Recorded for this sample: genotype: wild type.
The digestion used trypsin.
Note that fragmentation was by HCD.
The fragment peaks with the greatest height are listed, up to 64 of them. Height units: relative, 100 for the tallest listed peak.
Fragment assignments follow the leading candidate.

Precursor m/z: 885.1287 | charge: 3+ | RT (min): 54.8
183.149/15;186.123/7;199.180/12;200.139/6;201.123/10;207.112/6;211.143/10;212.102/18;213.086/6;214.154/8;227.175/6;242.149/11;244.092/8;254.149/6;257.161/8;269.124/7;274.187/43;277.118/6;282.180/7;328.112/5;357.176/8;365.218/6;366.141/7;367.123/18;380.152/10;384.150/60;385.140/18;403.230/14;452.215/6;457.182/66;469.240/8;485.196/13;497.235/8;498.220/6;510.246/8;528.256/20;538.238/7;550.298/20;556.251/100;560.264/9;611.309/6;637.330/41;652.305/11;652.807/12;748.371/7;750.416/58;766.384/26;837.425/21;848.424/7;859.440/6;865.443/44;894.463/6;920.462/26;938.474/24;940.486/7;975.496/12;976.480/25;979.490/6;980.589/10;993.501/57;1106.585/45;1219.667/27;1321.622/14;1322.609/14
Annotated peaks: y2+ at 274.19; y3+ at 403.23; y4+ at 550.30; y5+ at 637.33; y6+ at 750.42; y7+ at 865.44; y8+ at 993.50; y9+ at 1106.59; y10+ at 1219.67; b3+ at 457.18; b4+ at 556.25; b6+ at 766.38; b7+ at 837.43; b8+ at 938.47; b12+ at 1321.62; y2-NH3+ at 257.16; y8-H2O+ at 975.50; y8-NH3+ at 976.48; b4-H2O+ at 538.24; b6-H2O+ at 748.37; b8-H2O+ at 920.46; b12-H2O++ at 652.31; a4+ at 528.26; internal PL-CO at 183.15; internal IL-CO at 199.18; internal LS at 201.12; internal PL at 211.14; internal PN at 212.10; internal IQ-CO at 214.15; internal IL at 227.18; internal IQ at 242.15; internal QD at 244.09; internal PNG at 269.12; internal FE at 277.12; internal PLA at 282.18; internal IQD at 357.18; internal PNGD at 384.15; internal PNGDI at 497.24; b12-H2O++ iso1 at 652.81
First choice: [+57.0215]-FDHVPLATPNGDILIQDLSFEVR
Confidence in the match: uncertain
Lower-ranked matches: FDH[+57.0215]VPLATPNGDILIQDLSFEVR, outside chance
Same sequence; the site is what is uncertain.